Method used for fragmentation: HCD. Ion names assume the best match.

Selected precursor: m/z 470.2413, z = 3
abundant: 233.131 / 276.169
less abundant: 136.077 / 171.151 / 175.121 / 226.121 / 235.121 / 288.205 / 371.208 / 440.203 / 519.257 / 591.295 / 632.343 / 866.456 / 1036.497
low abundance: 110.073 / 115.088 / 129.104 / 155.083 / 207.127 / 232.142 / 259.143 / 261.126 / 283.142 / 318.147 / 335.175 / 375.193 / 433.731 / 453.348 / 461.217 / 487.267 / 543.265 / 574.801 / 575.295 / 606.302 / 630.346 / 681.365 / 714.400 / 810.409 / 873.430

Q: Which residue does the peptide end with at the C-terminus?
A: It is arginine (R).

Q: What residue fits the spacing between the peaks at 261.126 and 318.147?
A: Gap of 57.021 observed, consistent with residue mass 57.021 for glycine (G).

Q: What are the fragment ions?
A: {"immonium H": 110.073, "immonium Y": 136.077, "int. GP": 155.083, "y1": 175.121, "int. PH-28": 207.127, "int. PQ": 226.121, "a2": 233.131, "int. PH": 235.121, "y2-17": 259.143, "b2": 261.126, "y2": 276.169, "int. GPQ": 283.142, "b3": 318.147, "y8^2+": 433.731, "y5": 519.257, "b5": 543.265, "y11^2+": 574.801, "int. PHLGAD": 591.295, "int. PQPHLG": 630.346, "y6": 632.343, "y8": 866.456, "b8-17": 873.430}

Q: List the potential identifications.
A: PYGPQPHLGADTR, probability 99%

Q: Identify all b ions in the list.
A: b2, b3 and b5.

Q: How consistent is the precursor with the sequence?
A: By calculation the m/z is 470.2371, which means an error of +8.9 ppm.

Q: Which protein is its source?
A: Homeobox protein Hox-C9 (HOXC9, P31274), residues 79 to 91.